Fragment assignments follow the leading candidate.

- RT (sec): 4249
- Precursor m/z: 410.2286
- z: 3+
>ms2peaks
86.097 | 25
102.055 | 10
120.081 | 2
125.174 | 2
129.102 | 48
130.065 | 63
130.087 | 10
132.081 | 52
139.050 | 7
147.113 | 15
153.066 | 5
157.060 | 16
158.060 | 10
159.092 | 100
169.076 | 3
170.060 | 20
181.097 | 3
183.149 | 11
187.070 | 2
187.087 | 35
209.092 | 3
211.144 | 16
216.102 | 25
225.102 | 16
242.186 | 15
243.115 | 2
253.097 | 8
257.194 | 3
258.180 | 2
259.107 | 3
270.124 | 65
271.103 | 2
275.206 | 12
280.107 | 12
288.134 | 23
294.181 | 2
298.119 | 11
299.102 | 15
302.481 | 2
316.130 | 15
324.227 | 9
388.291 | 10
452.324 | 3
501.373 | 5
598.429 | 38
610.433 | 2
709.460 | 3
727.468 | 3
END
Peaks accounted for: y1 (147.11), y2 (275.21), y3 (388.29), y4 (501.37), y5 (598.43), y6 (727.47), b2 (316.13), y1-H2O (129.10), y1-NH3 (130.09), y2-H2O (257.19), y2-NH3 (258.18), y6-H2O (709.46), b2-H2O (298.12), a1 (102.06), a2 (288.13), int(PLL) (324.23), int(PLLK) (452.32), immonium L/I (86.10), immonium W (159.09)
Assignment: EWWEPLLKK
Confidence: 0.98
Modified residues: none
Molecular formula: C61H89N13O14
Calculated mass: 1227.6652 Da
Precursor mass error: -1.0 ppm
Matched intensity: 45%
Bonds covered: 7 of 8
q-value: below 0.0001
Precursor neutral mass: 1227.664 Da

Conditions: The sample was obtained from Microbacterium sp. Conditions of this sample: strain: HG3. The protein sample was treated with trypsin for digestion. Instrument: Q Exactive HF.